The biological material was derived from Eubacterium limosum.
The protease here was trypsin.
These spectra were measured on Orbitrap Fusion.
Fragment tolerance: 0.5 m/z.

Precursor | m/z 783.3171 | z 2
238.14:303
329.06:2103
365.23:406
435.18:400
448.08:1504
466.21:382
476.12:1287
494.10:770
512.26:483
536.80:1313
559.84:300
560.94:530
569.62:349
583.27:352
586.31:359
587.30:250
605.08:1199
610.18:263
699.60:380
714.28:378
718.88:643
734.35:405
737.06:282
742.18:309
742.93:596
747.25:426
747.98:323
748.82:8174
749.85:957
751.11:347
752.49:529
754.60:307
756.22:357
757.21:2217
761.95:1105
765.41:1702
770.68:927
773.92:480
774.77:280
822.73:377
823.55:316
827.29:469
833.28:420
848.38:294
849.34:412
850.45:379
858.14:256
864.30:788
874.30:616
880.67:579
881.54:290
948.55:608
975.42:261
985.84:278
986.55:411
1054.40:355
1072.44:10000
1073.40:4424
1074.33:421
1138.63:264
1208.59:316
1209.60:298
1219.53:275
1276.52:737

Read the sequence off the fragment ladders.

Precursor: m/z 783.3171; charge: 2+; neutral mass: 1564.620 Da.

y fragments, read from the C-terminus, starting with one water and one proton (19.018):
y ion 365.23: +346.21 = a gap, perhaps C(+57.02) + W
y ion 512.26: +147.03 = F
y ion 583.27: +71.01 = A
y ion 714.28: +131.01 = M
y ion 874.30: +160.02 = C(+57.02)
y ion 975.42: +101.12 = T
y ion 1072.44: +97.02 = P
y ion 1219.53: +147.09 = F
y ion 1276.52: +56.99 = G
Interval from the last y ion to the full peptide (MH+): 289.11 = a gap, perhaps C(+57.02) + E

Putting the steps together: [289.11]GFPTC[Carbamidomethyl]MAF[346.21]. This is not a full sequence.

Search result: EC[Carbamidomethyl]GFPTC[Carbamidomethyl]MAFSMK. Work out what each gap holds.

289.11: EC[Carbamidomethyl], 289.073 by calculation
346.21: SMK, 346.167 by calculation
The peptide's calculated mass is 1564.618 Da.

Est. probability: 0.99
Identified fragments: y9 at 1072.44, y9 isotope at 1073.40, b3-H2O at 329.06, y9++ at 536.80, b4-H2O at 476.12, b4 at 494.10, y11 at 1276.52, y12++ at 718.88, y7 at 874.30, y4 at 512.26, y3 at 365.23, a4 at 466.21, y6 at 714.28, y5 at 583.27, y10 at 1219.53, y8 at 975.42